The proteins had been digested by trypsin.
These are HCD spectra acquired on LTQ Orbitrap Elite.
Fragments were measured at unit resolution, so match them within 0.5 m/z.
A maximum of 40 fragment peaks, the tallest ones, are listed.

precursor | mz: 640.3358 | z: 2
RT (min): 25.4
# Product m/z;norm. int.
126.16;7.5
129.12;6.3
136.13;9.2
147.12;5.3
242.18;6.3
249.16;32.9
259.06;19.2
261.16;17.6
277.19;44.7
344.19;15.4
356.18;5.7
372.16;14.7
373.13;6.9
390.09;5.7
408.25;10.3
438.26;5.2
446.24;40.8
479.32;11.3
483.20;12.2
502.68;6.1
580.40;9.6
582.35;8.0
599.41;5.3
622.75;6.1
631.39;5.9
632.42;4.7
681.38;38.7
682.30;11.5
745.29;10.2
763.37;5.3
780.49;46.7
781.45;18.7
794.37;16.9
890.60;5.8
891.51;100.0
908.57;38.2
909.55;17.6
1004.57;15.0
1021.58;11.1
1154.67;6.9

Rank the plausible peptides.
1. GSNLQVTTAFNK	99%

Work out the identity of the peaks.
147.12  y1
261.16  y2
408.25  y3
479.32  y4
580.40  y5
681.38  y6
780.49  y7
908.57  y8
1021.58  y9
259.06  b3
372.16  b4
599.41  b6
129.12  y1-H2O
763.37  y7-NH3
890.60  y8-H2O
891.51  y8-NH3
1004.57  y9-NH3
242.18  b3-NH3
483.20  b5-NH3
582.35  b6-NH3
344.19  a4
631.39  prec-H2O^2+
682.30  y6 isotope
781.45  y7 isotope
909.55  y8 isotope

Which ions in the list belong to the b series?
b3, b4 and b6.

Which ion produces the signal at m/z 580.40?
Ion: y5. m/z: 580.40. Corresponds to the last 5 residues (TAFNK), charge 1+.

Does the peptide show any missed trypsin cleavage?
None present.

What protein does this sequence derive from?
Hydrogenase, Fe-only (Ccel_2303, B8I4Y6, Ruminiclostridium cellulolyticum), residues 170 to 181.